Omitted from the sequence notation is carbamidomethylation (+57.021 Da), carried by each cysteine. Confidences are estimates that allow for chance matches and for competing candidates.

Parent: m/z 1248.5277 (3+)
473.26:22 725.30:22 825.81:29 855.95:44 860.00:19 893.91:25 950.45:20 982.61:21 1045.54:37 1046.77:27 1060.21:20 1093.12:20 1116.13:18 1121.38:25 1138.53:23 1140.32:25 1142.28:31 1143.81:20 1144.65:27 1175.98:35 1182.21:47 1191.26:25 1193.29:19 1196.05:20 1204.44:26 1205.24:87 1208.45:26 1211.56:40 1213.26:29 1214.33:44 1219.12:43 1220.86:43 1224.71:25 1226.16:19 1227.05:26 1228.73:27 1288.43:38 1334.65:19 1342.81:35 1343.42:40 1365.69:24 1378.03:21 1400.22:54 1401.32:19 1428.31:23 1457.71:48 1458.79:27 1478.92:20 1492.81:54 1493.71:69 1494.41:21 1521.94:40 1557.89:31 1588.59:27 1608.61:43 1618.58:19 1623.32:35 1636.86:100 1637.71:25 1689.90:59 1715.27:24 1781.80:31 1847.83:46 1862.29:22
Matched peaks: y4 473.26, y6 725.30, y8 950.45, y10 1121.38, y11 1208.45, y23^2+ 1342.81, y24^2+ 1400.22, y25^2+ 1457.71, y27^2+ 1557.89, y30^3+ 1143.81, y31^3+ 1182.21, b10 1060.21, b17^2+ 982.61
Call: ISDGQEEADDEEEEEEEEITKTSGNPKHDPEDL (probable, 90%)
Chemical formula: C151H231N39O72 | Monoisotopic mass: 3742.5613 Da | Mass error: -0.0 ppm | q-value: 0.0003

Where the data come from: This sample is of Mus musculus origin. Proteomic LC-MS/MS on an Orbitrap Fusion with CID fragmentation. Experimental condition: material: pulmonary artery smooth muscle cells; treatment: hypoxia. Proteins were digested with trypsin. Mass spectrometer: Orbitrap Fusion ETD. Fragments were measured at unit resolution, so match them within 0.5 m/z.